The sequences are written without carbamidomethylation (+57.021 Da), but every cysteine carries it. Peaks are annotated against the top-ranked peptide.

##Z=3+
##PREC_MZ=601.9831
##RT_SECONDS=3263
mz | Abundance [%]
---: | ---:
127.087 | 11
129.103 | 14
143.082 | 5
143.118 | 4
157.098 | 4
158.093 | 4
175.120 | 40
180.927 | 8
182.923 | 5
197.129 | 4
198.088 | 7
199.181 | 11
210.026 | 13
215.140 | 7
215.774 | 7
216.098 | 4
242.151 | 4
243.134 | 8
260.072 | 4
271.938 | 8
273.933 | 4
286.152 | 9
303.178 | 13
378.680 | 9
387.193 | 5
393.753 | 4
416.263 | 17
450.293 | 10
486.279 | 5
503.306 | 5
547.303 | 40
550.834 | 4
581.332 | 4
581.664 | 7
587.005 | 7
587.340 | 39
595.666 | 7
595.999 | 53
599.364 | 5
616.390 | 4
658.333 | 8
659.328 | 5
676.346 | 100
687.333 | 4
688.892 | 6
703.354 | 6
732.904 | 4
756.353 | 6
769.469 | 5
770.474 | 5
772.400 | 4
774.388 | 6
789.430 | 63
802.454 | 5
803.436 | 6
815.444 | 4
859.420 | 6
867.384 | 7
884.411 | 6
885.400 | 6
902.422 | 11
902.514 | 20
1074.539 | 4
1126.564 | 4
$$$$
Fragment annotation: {"175.120": "y1", "303.178": "y2", "416.263": "y3", "547.303": "y4", "676.346": "y5", "789.430": "y6", "902.514": "y7", "157.098": "b1", "687.333": "b6", "902.422": "b8", "158.093": "y1-NH3", "286.152": "y2-NH3", "658.333": "y5-H2O", "772.400": "y6-NH3", "756.353": "b7-H2O", "378.680": "b7-H2O^2", "884.411": "b8-H2O", "885.400": "b8-NH3", "129.103": "a1", "198.088": "internal SQ-H2O", "215.140": "internal IE-CO", "216.098": "internal SQ", "242.151": "internal QL", "243.134": "internal IE"}
Interpretation: (+43.01)-LSKEEGSQLIEMLQR - 0.60; or LSK(+43.01)EEGSQLIEMLQR - 0.25; or something unlisted - 0.15
Precursor neutral mass: 1802.927 Da

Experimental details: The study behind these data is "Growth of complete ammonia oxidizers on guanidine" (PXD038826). Species of origin: Candidatus Nitrospira inopinata. Peptides were generated by digestion with trypsin. Mass spectrometer: Q Exactive HF. Fragmentation method: HCD.